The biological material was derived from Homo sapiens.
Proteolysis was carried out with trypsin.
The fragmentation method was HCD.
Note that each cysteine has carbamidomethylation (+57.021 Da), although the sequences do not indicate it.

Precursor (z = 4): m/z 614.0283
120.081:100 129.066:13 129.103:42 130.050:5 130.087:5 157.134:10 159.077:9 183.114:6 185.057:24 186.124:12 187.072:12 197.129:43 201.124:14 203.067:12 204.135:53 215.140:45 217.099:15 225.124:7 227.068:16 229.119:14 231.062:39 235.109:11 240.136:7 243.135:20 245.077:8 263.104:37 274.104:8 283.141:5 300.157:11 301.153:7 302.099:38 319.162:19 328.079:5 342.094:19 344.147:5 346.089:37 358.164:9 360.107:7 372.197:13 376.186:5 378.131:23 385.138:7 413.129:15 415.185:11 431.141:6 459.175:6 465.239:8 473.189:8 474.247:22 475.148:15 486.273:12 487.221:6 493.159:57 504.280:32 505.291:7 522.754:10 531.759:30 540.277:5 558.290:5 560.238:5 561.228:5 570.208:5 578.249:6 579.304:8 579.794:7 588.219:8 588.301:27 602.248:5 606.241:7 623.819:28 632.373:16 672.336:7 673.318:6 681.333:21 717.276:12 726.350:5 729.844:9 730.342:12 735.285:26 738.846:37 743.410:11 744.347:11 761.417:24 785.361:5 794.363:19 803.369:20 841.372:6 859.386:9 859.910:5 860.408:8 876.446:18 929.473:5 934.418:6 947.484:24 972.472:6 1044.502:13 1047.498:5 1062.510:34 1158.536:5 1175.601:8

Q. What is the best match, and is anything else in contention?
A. EIFDDDLEDDALDADEKGKDGK, 0.99

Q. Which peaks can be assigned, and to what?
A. {"120.08": "immonium F", "129.10": "y1-H2O", "130.09": "y1-NH3", "159.08": "int(DA-CO)", "186.12": "y2-H2O", "187.07": "int(DA)", "201.12": "int(DL-CO)", "203.07": "int(DD-CO)", "204.14": "y2", "215.14": "a2", "225.12": "b2-H2O", "227.07": "int(ED-H2O)", "229.12": "int(DL)", "231.06": "int(DD)", "235.11": "int(FD-CO)", "243.14": "b2", "245.08": "int(ED)", "263.10": "int(FD)", "300.16": "int(DAL)", "301.15": "y3-H2O", "302.10": "int(DDA)", "319.16": "y3", "342.09": "int(EDD-H2O)", "344.15": "int(DDL)", "346.09": "int(DDD)", "358.16": "int(DLE)", "360.11": "int(EDD)", "372.20": "b3-H2O", "376.19": "int(IFD)", "378.13": "int(FDD)", "415.19": "int(DDAL)", "431.14": "int(EDDA)", "459.18": "int(DDDL)", "465.24": "y9-H2O++", "473.19": "int(DDLE)", "474.25": "y9++", "486.27": "y5-H2O", "487.22": "b4-H2O", "493.16": "int(FDDD)", "504.28": "y5", "522.75": "y10-H2O++", "531.76": "y10++", "579.79": "y11-NH3++", "588.30": "y11++", "602.25": "b5-H2O", "623.82": "y12++", "632.37": "y6", "681.33": "y13++", "717.28": "b6-H2O", "729.84": "y14-H2O++", "730.34": "y14-H2O++ iso1", "735.29": "b6", "738.85": "y14++", "743.41": "y7-H2O", "761.42": "y7", "794.36": "y15-H2O++", "803.37": "y15++", "859.91": "y16++", "860.41": "y16++ iso1", "876.45": "y8", "929.47": "y9-H2O", "947.48": "y9", "1044.50": "y10-H2O", "1062.51": "y10", "1175.60": "y11"}

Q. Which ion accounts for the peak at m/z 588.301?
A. The identity of the m/z 588.301 peak is y11++: the last 11 residues (LDADEKGKDGK), charge 2+.

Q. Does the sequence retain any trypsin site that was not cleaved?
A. The sequence shows 2: after K17 and K19.